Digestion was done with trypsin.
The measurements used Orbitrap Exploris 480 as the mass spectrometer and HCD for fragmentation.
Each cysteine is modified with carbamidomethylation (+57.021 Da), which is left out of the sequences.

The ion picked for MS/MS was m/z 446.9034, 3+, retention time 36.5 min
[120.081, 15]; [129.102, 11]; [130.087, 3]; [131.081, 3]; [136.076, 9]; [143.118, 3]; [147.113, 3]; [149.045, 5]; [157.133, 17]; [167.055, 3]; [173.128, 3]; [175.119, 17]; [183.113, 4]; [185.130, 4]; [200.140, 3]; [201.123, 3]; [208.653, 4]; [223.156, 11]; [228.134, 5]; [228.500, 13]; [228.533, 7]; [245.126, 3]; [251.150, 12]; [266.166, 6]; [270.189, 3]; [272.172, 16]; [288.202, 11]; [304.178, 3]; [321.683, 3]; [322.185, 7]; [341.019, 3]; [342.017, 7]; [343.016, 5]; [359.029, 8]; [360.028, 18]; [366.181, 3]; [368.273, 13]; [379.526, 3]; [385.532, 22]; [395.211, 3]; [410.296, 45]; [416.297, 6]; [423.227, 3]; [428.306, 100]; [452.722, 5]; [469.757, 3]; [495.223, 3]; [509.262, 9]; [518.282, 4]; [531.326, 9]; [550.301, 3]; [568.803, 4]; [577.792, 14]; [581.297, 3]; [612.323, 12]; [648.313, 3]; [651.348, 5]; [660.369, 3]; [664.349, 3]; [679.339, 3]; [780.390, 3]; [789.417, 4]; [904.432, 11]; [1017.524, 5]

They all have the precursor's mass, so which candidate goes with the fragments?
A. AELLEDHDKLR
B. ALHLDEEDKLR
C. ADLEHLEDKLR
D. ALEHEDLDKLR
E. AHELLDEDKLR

B. Looking at matched b and y ions, we get 6 for A, 18 for B, 8 for C, 8 for D and 8 for E.

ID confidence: 99%
Peak labels:
- 385.532: y9(3+)
- 157.133: a2
- 175.119: y1
- 577.792: y9(2+)
- 904.432: y7
- 288.202: y2
- 509.262: y8(2+)
- 531.326: y4
- 322.185: b3
- 416.297: y3
- 266.166: y4(2+)
- 452.722: y7(2+)
- 651.348: a6
- 1017.524: y8
- 185.130: b2
- 208.653: y3(2+)
- 789.417: y6
- 200.140: y3-NH3(2+)
- 660.369: y5
- 495.223: int HLDE
- 304.178: b3-H2O
- 423.227: y10(3+)
- 395.211: y6(2+)
- 550.301: b5
- 321.683: y5-H2O(2+)
- 679.339: b6